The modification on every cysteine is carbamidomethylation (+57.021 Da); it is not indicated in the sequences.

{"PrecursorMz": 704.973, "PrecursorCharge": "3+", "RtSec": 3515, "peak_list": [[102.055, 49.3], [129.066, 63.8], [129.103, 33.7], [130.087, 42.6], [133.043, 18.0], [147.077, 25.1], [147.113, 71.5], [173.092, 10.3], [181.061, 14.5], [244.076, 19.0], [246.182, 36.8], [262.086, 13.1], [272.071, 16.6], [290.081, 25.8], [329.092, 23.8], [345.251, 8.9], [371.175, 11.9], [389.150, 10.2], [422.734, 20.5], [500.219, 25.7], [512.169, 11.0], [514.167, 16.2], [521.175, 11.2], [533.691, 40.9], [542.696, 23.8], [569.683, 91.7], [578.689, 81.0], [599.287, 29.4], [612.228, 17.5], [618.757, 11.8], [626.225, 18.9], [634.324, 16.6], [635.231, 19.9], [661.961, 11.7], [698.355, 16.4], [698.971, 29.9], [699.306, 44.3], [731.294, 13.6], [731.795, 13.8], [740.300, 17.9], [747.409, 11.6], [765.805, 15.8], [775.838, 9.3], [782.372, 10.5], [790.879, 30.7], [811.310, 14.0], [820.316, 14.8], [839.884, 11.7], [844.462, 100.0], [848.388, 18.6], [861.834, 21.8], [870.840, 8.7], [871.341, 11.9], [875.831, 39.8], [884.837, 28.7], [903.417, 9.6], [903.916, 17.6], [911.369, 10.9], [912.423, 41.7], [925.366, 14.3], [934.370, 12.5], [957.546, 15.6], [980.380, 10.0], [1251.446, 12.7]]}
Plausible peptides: {"ECGADGWINDIPLCEVVK with a calcium ion in place of two protons (+37.947 Da); the site is not settled": "probable"}
Source protein: Complement factor H (Cfh, P06909); Neutral mass: 2111.897 Da
Peak assignments: 102.055 [a1], 129.066 [int(GA)], 129.103 [y1-18], 130.087 [y1-17], 133.043 [imm C(cam)], 147.113 [y1], 246.182 [y2], 262.086 [a2], 272.071 [b2-18], 290.081 [b2], 329.092 [b3-18], 345.251 [y3], 371.175 [int(PLC)], 389.150 [int(CEV)], 422.734 [y7^2], 500.219 [int(PLCE)], 599.287 [int(PLCEV)], 634.324 [y5], 661.961 [y17^3], 698.355 [int(PLCEVV)], 698.971 [parent-18^3], 699.306 [parent-17^3], 747.409 [y6], 782.372 [y13-17^2], 790.879 [y13^2], 839.884 [y14-17^2], 844.462 [y7], 848.388 [y14^2], 871.341 [b8-18], 903.417 [y16-18^2], 903.916 [y16-17^2], 912.423 [y16^2], 957.546 [y8], 1251.446 [b11-18]

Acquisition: The sample under study is from Mus musculus. Proteins were subjected to digestion with trypsin. The technique used to fragment the peptides was HCD.